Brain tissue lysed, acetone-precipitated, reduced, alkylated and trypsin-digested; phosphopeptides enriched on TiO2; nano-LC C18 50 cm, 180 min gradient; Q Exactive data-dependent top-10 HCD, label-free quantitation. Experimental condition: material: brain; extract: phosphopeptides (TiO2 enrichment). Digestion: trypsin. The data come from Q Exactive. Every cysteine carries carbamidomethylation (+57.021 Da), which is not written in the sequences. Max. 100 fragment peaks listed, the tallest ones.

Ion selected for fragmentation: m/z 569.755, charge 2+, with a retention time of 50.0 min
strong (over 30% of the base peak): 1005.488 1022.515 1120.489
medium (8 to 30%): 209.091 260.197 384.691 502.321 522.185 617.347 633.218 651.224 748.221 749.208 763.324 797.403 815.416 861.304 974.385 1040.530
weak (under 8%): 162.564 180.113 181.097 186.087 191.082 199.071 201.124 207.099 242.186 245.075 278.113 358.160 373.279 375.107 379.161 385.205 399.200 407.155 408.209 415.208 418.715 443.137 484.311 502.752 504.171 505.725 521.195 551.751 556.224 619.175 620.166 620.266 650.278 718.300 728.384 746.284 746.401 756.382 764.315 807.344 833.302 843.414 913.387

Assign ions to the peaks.
260.197,y2 +IK
373.279,y3 +I
502.321,y4 +E
617.347,y5 +D
913.387,y7 +S(+79.97)E
505.725,y8 2+ +P
242.186,y2-H2O
484.311,y4-H2O
728.384,y6-H2O
815.416,y7-H3PO4
408.209,y7-H3PO4 2+
209.091,b2-NH3
375.107,b3-H2O
619.175,b5-H2O
748.221,b6-H2O
861.304,b7-H2O
974.385,b8-H2O
358.160,int DEI

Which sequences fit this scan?
QPS(+79.97)EDEIIK, 99%

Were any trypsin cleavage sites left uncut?
Missed sites: 0.

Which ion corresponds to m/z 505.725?
The annotation at m/z 505.725 is y8 2+, which stands for the last 8 residues (PSEDEIIK), charge 2+.

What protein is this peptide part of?
Astrocytic phosphoprotein PEA-15 (LOC113051756, A0A6P6KHE7, Carassius auratus), residues 114 to 122 (not unique: other genes encoding it, 1).

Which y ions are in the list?
y2, y3, y4, y5, y7 and y8.